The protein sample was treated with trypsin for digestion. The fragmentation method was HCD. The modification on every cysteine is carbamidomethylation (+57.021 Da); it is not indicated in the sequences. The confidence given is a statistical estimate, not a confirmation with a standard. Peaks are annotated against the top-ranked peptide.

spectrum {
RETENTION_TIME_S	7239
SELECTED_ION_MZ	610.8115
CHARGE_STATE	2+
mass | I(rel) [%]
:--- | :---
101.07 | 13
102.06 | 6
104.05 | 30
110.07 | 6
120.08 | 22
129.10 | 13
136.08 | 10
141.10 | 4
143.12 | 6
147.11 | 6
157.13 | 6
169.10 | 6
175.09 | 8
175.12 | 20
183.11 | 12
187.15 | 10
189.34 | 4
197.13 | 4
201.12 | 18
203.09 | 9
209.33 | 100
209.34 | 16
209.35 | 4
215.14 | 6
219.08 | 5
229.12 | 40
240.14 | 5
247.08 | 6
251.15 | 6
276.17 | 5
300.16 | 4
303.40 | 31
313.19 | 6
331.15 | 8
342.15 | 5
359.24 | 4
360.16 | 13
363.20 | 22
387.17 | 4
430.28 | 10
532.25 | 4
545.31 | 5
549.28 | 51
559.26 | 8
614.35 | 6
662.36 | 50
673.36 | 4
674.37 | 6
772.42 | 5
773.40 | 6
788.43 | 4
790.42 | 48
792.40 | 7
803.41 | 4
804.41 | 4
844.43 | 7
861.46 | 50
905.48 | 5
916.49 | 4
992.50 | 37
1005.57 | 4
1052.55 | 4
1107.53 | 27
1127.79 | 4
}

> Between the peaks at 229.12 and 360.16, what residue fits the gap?
The match is methionine (M): gap 131.04, residue mass 131.04.

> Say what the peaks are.
101.07 → Imm-Q
104.05 → Imm-M
175.09 → MA-CO internal
175.12 → y1
201.12 → a2
203.09 → MA internal
219.08 → DM-CO internal
229.12 → b2
247.08 → DM internal
276.17 → y2
313.19 → AQL internal
331.15 → MAQ internal
342.15 → b3-H2O
360.16 → b3
363.20 → y3
532.25 → y4-NH3
549.28 → y4
559.26 → b5
662.36 → y5
772.42 → y6-H2O
773.40 → y6-NH3
790.42 → y6
844.43 → y7-NH3
861.46 → y7
992.50 → y8
1107.53 → y9

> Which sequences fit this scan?
LDMAQLWSTR
Confidence in the match: 99%
Alternative assignments: n/a
Likely also present: EFQYEDVLEQDAALR (3+), giving y3 359.24, y4 430.28, y5 545.31, y6 673.36